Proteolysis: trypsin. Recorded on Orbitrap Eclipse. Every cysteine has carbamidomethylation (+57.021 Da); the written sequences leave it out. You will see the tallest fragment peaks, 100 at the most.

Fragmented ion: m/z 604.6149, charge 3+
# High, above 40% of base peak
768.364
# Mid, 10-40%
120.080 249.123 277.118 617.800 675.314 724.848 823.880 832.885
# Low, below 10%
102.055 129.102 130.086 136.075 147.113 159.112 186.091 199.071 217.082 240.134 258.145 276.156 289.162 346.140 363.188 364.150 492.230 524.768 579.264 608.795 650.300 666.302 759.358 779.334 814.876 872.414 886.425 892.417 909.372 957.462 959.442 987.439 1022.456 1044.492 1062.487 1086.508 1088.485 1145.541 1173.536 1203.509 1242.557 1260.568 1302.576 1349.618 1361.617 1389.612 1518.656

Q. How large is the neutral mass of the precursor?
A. The expression (m/z − 1.00728) × 3 evaluates to 1810.823 Da.

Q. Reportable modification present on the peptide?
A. Modifications to report: none.

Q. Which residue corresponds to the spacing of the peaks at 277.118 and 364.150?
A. Here the gap is 87.032, a match for serine (S) with its residue mass of 87.032.

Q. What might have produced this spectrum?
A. FESVDGERLEASESEK, 99%

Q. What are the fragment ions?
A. [(147.113, "y1 +K"), (276.156, "y2 +E"), (363.188, "y3 +S"), (492.230, "y4 +E"), (579.264, "y5 +S"), (650.300, "y6 +A"), (524.768, "y9(2+) +RLE"), (617.800, "y11(2+) +GE"), (1349.618, "y12 +D"), (675.314, "y12(2+)"), (724.848, "y13(2+) +V"), (768.364, "y14(2+) +S"), (832.885, "y15(2+) +E"), (277.118, "b2 +FE"), (364.150, "b3 +S"), (129.102, "y1-H2O"), (130.086, "y1-NH3"), (258.145, "y2-H2O"), (608.795, "y11-H2O(2+)"), (666.302, "y12-H2O(2+)"), (759.358, "y14-H2O(2+)"), (823.880, "y15-H2O(2+)"), (346.140, "b3-H2O"), (249.123, "a2"), (199.071, "int ES-H2O"), (217.082, "int ES"), (102.055, "imm E"), (120.080, "imm F")]

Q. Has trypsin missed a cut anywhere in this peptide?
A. The peptide has 1, after R8.

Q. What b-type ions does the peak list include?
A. b2 and b3.

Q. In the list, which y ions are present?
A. y1, y2, y3, y4, y5, y6, y9, y11, y12, y13, y14 and y15.